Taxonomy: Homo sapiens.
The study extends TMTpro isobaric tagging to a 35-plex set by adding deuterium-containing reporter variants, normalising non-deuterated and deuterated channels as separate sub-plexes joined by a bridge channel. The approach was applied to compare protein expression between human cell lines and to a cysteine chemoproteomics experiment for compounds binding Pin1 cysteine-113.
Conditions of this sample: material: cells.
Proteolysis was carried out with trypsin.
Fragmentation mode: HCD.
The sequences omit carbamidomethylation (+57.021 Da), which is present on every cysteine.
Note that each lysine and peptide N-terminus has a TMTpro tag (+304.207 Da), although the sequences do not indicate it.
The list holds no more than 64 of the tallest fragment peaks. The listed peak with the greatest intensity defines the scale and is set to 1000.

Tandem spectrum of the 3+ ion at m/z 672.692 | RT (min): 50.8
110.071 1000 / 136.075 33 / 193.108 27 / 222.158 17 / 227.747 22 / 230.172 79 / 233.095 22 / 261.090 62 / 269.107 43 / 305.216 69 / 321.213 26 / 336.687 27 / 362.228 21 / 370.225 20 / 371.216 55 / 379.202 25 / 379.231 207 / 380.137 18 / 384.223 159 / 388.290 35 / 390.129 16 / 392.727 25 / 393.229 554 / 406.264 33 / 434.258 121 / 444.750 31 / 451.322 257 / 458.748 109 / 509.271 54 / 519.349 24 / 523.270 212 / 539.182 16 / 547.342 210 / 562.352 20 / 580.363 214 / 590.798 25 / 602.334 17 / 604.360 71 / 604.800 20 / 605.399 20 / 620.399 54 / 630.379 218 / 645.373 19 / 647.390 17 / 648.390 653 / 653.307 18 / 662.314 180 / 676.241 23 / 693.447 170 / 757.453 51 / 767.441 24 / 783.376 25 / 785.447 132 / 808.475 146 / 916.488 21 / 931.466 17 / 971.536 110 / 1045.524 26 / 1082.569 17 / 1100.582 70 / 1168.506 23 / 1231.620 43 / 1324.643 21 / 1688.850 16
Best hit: ELTHMEYDLEK, 99%
Mods: only the fixed ones
Elemental formula: C77[13C]14H144N16[15N]4O28S
Calculated mass: 2015.0531 Da
Intensity explained: 84%
Bonds covered: 10 of 10
Protein match: Dystonin (DST, Q03001)
Location: 3256-3266
Observed mass: 2015.054 Da
Ions assigned:
451.322,y1
580.363,y2
693.447,y3
808.475,y4
971.536,y5
1100.582,y6
1231.620,y7
434.258,b1
547.342,b2
648.390,b3
785.447,b4
393.229,b4(2+)
916.488,b5
458.748,b5(2+)
1045.524,b6
523.270,b6(2+)
604.800,b7(2+)
662.314,b8(2+)
783.376,b10(2+)
562.352,y2-H2O
1082.569,y6-H2O
630.379,b3-H2O
767.441,b4-H2O
384.223,b4-H2O(2+)
653.307,b8-H2O(2+)
406.264,a1
519.349,a2
620.399,a3
757.453,a4
233.095,int ME-CO
261.090,int ME
269.107,int HM
539.182,int MEYD
110.071,imm(H)
136.075,imm(Y)
305.216,cleaved tag